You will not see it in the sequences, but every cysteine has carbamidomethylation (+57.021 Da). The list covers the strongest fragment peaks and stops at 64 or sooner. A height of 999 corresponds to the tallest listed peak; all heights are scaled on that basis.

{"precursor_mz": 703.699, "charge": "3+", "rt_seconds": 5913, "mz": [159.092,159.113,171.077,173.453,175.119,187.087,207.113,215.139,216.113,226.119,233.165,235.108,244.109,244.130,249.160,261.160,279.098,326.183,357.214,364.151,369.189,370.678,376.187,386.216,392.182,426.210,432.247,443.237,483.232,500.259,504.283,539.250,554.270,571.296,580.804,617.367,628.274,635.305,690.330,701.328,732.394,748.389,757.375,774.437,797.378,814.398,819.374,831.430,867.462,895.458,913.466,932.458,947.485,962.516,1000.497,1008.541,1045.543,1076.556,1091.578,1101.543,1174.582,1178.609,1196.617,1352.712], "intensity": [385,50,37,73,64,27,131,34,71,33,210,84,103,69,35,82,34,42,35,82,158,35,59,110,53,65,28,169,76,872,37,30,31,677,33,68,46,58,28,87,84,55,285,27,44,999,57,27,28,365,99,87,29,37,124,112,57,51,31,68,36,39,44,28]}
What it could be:
1) FIDKIDYITSVGWAGGPGGR | near certain, 99%
Mods: none
Chemical formula: C97H145N25O28
Calculated monoisotopic mass: 2108.0691 Da
Share of listed intensity explained: 80%
Cleavages seen: 16 of 19
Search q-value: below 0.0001
Protein match: Glutaconate CoA-transferase subunit B (gctB, D5RC24)
Residues: 160-179
Identified fragments:
m/z 175.119: y1
m/z 386.216: y4
m/z 443.237: y5
m/z 500.259: y6
m/z 571.296: y7
m/z 757.375: y8
m/z 814.398: y9
m/z 913.466: y10
m/z 1000.497: y11
m/z 1101.543: y12
m/z 867.462: y17^2
m/z 261.160: b2
m/z 376.187: b3
m/z 504.283: b4
m/z 617.367: b5
m/z 732.394: b6
m/z 895.458: b7
m/z 1008.541: b8
m/z 1196.617: b10
m/z 1352.712: b12
m/z 369.189: y4-NH3
m/z 426.210: y5-NH3
m/z 483.232: y6-NH3
m/z 554.270: y7-NH3
m/z 370.678: y8-NH3^2
m/z 244.130: b4-NH3^2
m/z 1091.578: b9-H2O
m/z 1178.609: b10-H2O
m/z 233.165: a2
m/z 215.139: int(IT)
m/z 216.113: int(GW-CO)
m/z 244.109: int(GW)
m/z 279.098: int(DY)
m/z 357.214: int(IDK)
m/z 392.182: int(IDY)
m/z 159.092: imm(W)

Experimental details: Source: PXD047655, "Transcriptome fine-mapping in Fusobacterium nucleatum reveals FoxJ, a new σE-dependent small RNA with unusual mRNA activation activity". The sample was prepared from Fusobacterium nucleatum subsp. nucleatum ATCC 23726. Gel band excision with in-gel trypsin digestion, or reduction/alkylation, acetone precipitation, Lys-C/trypsin digestion of total protein; nanoLC-MS/MS on Orbitrap Fusion ETD with EASY-nLC 1000; MaxQuant label-free quantification. Experimental condition: strain: ATCC 23726; material: cells; genome: NZ_CP028109.1. The protease here was trypsin. The measurements used Orbitrap Fusion as the mass spectrometer and HCD for fragmentation.